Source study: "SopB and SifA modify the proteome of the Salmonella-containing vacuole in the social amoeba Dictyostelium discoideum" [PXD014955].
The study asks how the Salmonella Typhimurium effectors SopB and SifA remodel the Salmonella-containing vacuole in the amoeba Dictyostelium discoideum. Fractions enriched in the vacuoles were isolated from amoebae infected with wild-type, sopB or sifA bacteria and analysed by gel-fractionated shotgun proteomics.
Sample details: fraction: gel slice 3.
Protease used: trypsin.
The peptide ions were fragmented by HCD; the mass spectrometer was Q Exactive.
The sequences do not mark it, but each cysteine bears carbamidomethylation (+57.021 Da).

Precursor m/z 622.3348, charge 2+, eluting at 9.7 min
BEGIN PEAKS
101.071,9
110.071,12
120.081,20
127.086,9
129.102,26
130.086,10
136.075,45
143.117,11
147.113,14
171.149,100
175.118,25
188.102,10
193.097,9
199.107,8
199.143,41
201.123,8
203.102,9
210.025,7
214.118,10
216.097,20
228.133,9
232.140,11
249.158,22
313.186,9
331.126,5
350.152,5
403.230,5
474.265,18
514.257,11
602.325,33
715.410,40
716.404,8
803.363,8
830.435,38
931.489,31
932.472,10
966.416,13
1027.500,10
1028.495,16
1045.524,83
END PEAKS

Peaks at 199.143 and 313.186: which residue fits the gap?
The two peaks differ by 114.043; this matches asparagine (N), residue mass 114.043.

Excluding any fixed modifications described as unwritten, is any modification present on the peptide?
Yes, as follows: deamidation on Q10.

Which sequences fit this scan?
VVNTDIQAVQ[+0.9840]R, high, 98%

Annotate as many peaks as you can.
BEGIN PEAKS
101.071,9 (imm Q)
110.071,12 (n/a)
120.081,20 (n/a)
127.086,9 (n/a)
129.102,26 (n/a)
130.086,10 (n/a)
136.075,45 (n/a)
143.117,11 (n/a)
147.113,14 (n/a)
171.149,100 (a2)
175.118,25 (y1)
188.102,10 (internal NT-CO)
193.097,9 (n/a)
199.107,8 (n/a)
199.143,41 (b2)
201.123,8 (n/a)
203.102,9 (n/a)
210.025,7 (n/a)
214.118,10 (internal VN)
216.097,20 (internal NT)
228.133,9 (n/a)
232.140,11 (n/a)
249.158,22 (n/a)
313.186,9 (b3)
331.126,5 (internal NTD)
350.152,5 (n/a)
403.230,5 (y3)
474.265,18 (y4)
514.257,11 (y9-H2O 2+)
602.325,33 (y5)
715.410,40 (y6)
716.404,8 (n/a)
803.363,8 (n/a)
830.435,38 (y7)
931.489,31 (y8)
932.472,10 (n/a)
966.416,13 (n/a)
1027.500,10 (n/a)
1028.495,16 (y9-NH3)
1045.524,83 (y9)
END PEAKS

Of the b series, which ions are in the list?
b2 and b3.